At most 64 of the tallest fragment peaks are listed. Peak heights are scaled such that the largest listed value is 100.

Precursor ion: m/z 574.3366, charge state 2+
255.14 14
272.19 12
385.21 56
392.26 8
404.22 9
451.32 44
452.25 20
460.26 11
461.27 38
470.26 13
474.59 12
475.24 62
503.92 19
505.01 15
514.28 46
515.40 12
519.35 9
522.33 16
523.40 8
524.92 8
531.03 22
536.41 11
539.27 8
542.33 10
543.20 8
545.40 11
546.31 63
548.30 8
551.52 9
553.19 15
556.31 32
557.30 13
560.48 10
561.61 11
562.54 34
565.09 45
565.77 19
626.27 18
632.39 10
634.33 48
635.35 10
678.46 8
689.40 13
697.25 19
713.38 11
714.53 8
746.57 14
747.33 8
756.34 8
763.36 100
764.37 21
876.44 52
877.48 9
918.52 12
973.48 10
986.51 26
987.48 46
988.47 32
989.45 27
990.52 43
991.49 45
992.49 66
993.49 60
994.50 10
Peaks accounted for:
272.19: y2
385.21: y3
514.28: y4
756.34: y6
392.26: b1
634.33: b3
763.36: b4
876.44: b5
973.48: b6
255.14: y2-NH3
626.27: y5-NH3
565.09: p-H2O++
515.40: y4 isotope
635.35: b3 isotope
764.37: b4 isotope
877.48: b5 isotope
Top hit: (tmtpro)-SLEEIPR (good, 95%)
Modified residues: a TMTpro tag on the N-terminus
Molecular formula: C44[13C]7H87N11[15N]2O16
Monoisotopic mass: 1146.6569 Da
Error: +1.5 ppm
Intensity explained: 31%
Cleavages seen: 5 of 6
Protein: Sterol 26-hydroxylase, mitochondrial (CYP27A1, Q02318)
Residues: 56-62
Organism: Homo sapiens
Order not shown by the fragments: L2-E3

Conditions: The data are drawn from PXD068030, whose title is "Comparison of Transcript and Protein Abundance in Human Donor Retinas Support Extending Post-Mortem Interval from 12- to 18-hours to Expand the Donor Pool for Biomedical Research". Source species: Homo sapiens. The sample: material: retina (macular punch inferior to fovea); mixed in multiplex: post-mortem interval 12 h and 18 h, 7 donors; fraction: high pH fraction 20% acetonitrile. Protease: trypsin. The peptide ions were fragmented by CID; the mass spectrometer was Orbitrap Eclipse. Fragment m/z values are accurate only to about 0.5.